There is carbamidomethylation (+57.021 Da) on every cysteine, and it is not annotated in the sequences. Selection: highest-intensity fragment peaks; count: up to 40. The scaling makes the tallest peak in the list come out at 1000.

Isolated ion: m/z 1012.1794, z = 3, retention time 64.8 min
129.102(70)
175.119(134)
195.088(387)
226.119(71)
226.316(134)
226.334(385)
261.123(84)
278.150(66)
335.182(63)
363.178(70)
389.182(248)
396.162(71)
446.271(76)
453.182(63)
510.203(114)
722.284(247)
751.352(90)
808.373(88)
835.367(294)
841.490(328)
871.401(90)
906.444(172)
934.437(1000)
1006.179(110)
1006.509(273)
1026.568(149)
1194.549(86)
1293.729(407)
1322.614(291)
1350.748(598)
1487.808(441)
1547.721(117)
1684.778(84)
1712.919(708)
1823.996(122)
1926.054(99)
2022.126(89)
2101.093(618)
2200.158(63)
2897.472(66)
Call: HGGGSGGPDLVPYQPQHGPGLNAPQGLASLR (confidence 0.99)
PTMs: none
Elemental formula: C132H204N42O41
Precursor mass error: -0.2 ppm
Bond coverage: 17 of 30
Source protein: Protein bassoon (Bsn, O88778)
Location: 2108-2138
Taxon: Rattus norvegicus
Observed mass: 3033.516 Da
Peak annotations:
934.437: b11
1712.919: y17
2101.093: y20
1350.748: y14
1487.808: y15
1293.729: y13
195.088: b2
841.490: y8
835.367: b10
1322.614: b14
1006.509: prec-NH3³⁺
389.182: int. PYQ
722.284: b9
906.444: a11
1026.568: y10
175.119: y1
1547.721: b16
510.203: b7
1006.179: prec-H2O³⁺
871.401: b18²⁺
751.352: int. PYQPQH
1194.549: b13
1684.778: b17
261.123: int. PY
446.271: y4
396.162: b5
226.119: int. QP
363.178: int. PQH
2897.472: y30
2200.158: y21
453.182: b6

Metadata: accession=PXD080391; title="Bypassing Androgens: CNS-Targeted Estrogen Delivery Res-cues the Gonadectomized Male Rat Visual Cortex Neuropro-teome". Taxonomy: Rattus norvegicus. Visual cortex homogenized in 8 M urea, reduced, alkylated, trypsin digested, C18 cleanup; nanoLC on PepMap Neo C18 with Orbitrap Exploris 480, positive mode, DDA (90 min gradient) and DIA (60 min, variable 8 m/z windows). Recorded for this sample: strain: Brown Norway; material: visual cortex. The protease used was trypsin. Measured on Orbitrap Exploris 480.